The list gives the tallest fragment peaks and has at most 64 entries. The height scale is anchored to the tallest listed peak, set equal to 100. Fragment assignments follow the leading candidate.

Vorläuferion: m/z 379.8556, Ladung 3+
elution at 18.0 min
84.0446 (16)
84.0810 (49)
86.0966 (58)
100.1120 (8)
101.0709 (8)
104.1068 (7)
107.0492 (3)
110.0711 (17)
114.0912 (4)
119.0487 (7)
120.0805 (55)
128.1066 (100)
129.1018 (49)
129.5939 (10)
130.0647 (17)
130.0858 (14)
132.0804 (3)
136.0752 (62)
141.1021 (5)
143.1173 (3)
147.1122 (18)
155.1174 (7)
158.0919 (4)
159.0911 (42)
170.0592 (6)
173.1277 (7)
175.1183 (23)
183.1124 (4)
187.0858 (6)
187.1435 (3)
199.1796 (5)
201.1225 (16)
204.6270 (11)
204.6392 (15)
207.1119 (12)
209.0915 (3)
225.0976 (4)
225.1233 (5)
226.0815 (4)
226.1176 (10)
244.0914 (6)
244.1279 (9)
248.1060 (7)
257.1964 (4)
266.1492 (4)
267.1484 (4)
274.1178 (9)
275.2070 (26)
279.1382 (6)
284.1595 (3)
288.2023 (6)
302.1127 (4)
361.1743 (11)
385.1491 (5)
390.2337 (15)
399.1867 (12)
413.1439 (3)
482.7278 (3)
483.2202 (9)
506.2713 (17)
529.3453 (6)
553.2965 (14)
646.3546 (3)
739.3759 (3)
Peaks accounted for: 147.1122 = y1 +K, 275.2070 = y2 +K, 390.2337 = y3 +D, 553.2965 = y4 +Y, 739.3759 = y5 +W, 284.1595 = b2 +(+42.01)-IQ, 399.1867 = b3 +D, 129.1018 = y1-18, 130.0858 = y1-17, 257.1964 = y2-18, 129.5939 = y2-17^2+, 482.7278 = y7-18^2+, 483.2202 = y7-17^2+, 266.1492 = b2-18, 128.1066 = a1, 244.0914 = int(QD), 244.1279 = int(DK), 274.1178 = int(DW-28), 302.1127 = int(DW), 84.0446 = immonium Q-17, 84.0810 = immonium K-17, 86.0966 = immonium L/I, 101.0709 = immonium Q, 136.0752 = immonium Y, 159.0911 = immonium W
Match: (+42.01)-IQDWYDKK 0.90
Modified residues: acetylation on the N-terminus; Chemical formula: C53H76N12O16; Calculated monoisotopic mass: 1136.5502 Da; Mass error: -4.6 ppm; Intensity explained: 62%; Bond coverage: 6 of 7; From protein: Keratin, type I cytoskeletal 9 (KRT9, P35527); Residues the ladder does not order: I1-Q2

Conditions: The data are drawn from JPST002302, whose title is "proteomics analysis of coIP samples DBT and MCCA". This one is from Mus musculus. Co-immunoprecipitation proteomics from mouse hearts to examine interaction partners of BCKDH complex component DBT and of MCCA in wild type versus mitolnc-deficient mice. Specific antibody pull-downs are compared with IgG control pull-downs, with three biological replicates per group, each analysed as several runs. Proteolytic enzyme: trypsin. Spectra were recorded on Q Exactive using HCD fragmentation.